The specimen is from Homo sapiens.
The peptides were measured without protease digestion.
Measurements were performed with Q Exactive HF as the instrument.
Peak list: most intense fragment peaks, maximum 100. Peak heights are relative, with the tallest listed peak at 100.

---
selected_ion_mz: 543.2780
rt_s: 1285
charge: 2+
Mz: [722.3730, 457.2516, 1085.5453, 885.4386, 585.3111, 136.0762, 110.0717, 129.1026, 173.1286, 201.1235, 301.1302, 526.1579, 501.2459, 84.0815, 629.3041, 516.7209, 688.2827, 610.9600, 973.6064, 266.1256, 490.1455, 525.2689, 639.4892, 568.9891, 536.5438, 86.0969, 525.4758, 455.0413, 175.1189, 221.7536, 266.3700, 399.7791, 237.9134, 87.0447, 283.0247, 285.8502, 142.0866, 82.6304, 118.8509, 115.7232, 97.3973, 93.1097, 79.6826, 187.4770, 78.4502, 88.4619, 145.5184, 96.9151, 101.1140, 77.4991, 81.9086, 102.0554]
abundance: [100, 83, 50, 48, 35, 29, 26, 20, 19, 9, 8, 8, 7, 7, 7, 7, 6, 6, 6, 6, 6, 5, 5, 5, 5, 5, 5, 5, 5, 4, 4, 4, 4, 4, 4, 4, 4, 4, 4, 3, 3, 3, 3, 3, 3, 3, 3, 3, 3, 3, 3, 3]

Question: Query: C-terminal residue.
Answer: Arginine, R.

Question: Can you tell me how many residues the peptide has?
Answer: 9 residues in total.

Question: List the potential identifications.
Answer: SLYHQPANR, secure

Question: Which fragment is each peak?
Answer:
86.10: immonium L/I
110.07: immonium H
136.08: immonium Y
173.13: a2
175.12: y1
201.12: b2
266.13: HQ internal
301.13: YH internal
457.25: y4
501.25: b4
585.31: y5
629.30: b5
722.37: y6
885.44: y7
1085.55: prec

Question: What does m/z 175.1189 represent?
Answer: The peak at m/z 175.1189 is assigned to y1, which represents the last residue (R), charge 1+.